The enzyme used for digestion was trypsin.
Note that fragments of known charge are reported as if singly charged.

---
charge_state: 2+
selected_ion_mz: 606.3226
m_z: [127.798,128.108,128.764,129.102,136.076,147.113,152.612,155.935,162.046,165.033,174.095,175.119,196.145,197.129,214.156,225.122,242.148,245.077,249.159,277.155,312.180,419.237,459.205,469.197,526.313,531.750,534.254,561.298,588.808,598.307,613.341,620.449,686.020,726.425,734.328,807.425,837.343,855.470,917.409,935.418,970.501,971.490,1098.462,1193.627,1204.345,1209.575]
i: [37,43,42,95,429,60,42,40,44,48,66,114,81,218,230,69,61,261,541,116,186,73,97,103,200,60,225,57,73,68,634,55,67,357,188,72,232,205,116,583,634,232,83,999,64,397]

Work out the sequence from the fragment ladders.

Taking the precursor at m/z 606.3226 with its charge of 2+, we get a neutral mass of 1210.631 Da.

y ions in order from the C-terminus, measured from water plus a proton (19.018):
y1 175.119: +156.101 = R
y2 312.180: +137.061 = H
y4 526.313: +214.133 = tentatively L/I + T, order unknown
y5 613.341: +87.028 = S
y6 726.425: +113.084 = L/I
y7 855.470: +129.045 = E
y8 970.501: +115.031 = D
Taking the last y ion from MH+ leaves 241.14 = tentatively L/I + Q, order unknown

These steps get as far as [241.14]DELS[214.133]HR, leaving the gaps open. Any L could be I.

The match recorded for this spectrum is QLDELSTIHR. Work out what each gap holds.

The gap of 241.14 is QL, calculated 241.143.
The gap of 214.133 is TI, calculated 214.132.
Peptide mass: 1210.631 Da (calculated).

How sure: 99%
Peaks accounted for:
| m/z | ion |
|---|---|
| 175.119 | y_1 |
| 214.156 | a_2 |
| 225.122 | b_2-NH3 |
| 242.148 | b_2 |
| 312.180 | y_2 |
| 419.237 | y_7-H2O++ |
| 469.197 | b_4-NH3 |
| 526.313 | y_4 |
| 613.341 | y_5 |
| 726.425 | y_6 |
| 855.470 | y_7 |
| 970.501 | y_8 |